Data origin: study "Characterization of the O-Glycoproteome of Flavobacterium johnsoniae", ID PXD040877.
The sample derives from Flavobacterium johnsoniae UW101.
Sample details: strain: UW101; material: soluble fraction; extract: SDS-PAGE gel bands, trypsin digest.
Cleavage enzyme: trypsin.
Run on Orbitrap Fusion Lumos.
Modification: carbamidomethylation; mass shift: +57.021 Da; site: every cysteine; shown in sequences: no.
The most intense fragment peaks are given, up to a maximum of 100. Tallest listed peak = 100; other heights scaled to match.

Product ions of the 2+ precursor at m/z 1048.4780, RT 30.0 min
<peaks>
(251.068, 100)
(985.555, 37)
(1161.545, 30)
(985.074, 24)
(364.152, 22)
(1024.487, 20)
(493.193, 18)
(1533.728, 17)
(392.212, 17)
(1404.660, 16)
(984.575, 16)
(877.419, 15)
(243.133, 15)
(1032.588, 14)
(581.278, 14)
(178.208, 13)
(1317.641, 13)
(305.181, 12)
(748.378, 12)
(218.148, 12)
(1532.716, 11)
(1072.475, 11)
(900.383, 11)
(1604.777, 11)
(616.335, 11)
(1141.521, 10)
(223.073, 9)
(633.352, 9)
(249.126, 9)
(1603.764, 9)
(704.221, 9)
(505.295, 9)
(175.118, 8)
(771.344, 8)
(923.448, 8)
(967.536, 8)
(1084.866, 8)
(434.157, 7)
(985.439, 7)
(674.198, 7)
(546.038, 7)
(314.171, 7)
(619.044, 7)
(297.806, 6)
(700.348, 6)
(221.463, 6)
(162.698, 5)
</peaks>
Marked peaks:
y2 218.148
y3 305.181
y4 392.212
y5 505.295
y6 633.352
y7 748.378
y8 877.419
y9 1024.487
y10 1161.545
y10++ 581.278
y12 1317.641
y13 1404.660
y15 1532.716
y16 1603.764
y18++ 923.448
b2 251.068
b3 364.152
b4 493.193
b11 1072.475
a2 223.073
int. IE 243.133
int. IEA 314.171
y15 iso1 1533.728
y16 iso1 1604.777
Leading candidate: SM[+31.9898]IEAGASGVHFEDQLSSAK (prob. 90%)
PTMs: dioxidation on M2
Molecular formula: C87H138N24O34S
Monoisotopic mass: 2094.9528 Da
Explained intensity: 63%
Cleavages seen: 15 of 19
Protein match: Isocitrate lyase (Fjoh_1739, A5FJ46)
Measured neutral mass: 2094.941 Da